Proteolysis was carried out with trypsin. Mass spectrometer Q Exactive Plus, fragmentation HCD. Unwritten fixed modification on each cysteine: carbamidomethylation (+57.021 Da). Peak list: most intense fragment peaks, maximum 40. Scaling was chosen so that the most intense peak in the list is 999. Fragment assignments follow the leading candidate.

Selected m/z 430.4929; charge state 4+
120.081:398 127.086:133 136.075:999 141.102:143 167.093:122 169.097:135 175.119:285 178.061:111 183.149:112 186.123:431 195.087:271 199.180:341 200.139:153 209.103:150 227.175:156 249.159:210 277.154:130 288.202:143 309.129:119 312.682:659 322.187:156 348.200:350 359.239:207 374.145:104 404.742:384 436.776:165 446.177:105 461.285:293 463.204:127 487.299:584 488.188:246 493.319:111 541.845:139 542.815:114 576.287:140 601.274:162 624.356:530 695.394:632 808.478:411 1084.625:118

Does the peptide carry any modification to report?
No modifications to list.

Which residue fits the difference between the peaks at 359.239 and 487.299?
The peaks are 128.060 apart, matching glutamine (Q) with residue mass 128.059.

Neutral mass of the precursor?
Neutral mass: 1717.942 Da; formula: (m/z − 1.00728) × 4.

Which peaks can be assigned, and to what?
* 175.12 = y1 +R
* 359.24 = y3 +LA
* 487.30 = y4 +Q
* 624.36 = y5 +H
* 312.68 = y5++
* 695.39 = y6 +A
* 348.20 = y6++
* 808.48 = y7 +L
* 404.74 = y7++
* 461.29 = y8++ +I
* 1084.63 = y9 +Y
* 542.82 = y9++
* 186.12 = a2
* 167.09 = internal GH-CO
* 195.09 = internal GH
* 199.18 = internal IL-CO
* 209.10 = internal AH
* 227.18 = internal IL
* 249.16 = internal IY-CO
* 277.15 = internal IY
* 309.13 = internal GHN
* 322.19 = internal LAH
* 136.08 = imm(Y)

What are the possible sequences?
#1 NVGHNIYILAHQLAR: 99%

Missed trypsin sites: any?
None.

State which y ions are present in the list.
y1, y3, y4, y5, y6, y7, y8 and y9.

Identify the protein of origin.
Inositol 1,4,5-trisphosphate-gated calcium channel ITPR1 (Itpr1, P11881), residues 2150 to 2164.

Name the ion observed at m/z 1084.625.
It is y9 at m/z 1084.625: the last 9 residues (YILAHQLAR), charge 1+.